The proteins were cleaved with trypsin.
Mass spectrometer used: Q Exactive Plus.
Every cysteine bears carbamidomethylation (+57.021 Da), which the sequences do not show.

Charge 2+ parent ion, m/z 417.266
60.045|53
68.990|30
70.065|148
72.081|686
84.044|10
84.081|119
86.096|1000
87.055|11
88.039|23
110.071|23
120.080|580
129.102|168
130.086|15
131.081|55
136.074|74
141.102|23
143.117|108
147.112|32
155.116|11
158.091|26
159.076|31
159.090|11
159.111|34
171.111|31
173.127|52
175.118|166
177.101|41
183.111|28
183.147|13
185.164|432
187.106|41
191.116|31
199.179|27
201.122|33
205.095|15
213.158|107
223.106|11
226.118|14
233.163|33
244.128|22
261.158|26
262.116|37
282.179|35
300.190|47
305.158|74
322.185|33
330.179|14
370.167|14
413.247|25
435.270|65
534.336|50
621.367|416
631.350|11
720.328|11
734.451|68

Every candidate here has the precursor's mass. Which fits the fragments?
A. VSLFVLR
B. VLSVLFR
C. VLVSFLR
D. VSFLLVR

B - VLSVLFR. Per candidate, the matched b and y ions number 5 for A, 8 for B, 5 for C and 3 for D.

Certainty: 99%
Interpreted peaks:
immonium S 60.045
immonium V 72.081
immonium L/I 86.096
immonium F 120.080
y1-NH3 158.091
internal SV-CO 159.111
internal LS-CO 173.127
y1 175.118
internal LS-H2O 183.111
a2 185.164
internal SV 187.106
internal LS 201.122
b2 213.158
internal LF-CO 233.163
internal LF 261.158
b3-H2O 282.179
b3 300.190
y2-NH3 305.158
y2 322.185
y3 435.270
y4 534.336
y5 621.367
y6 734.451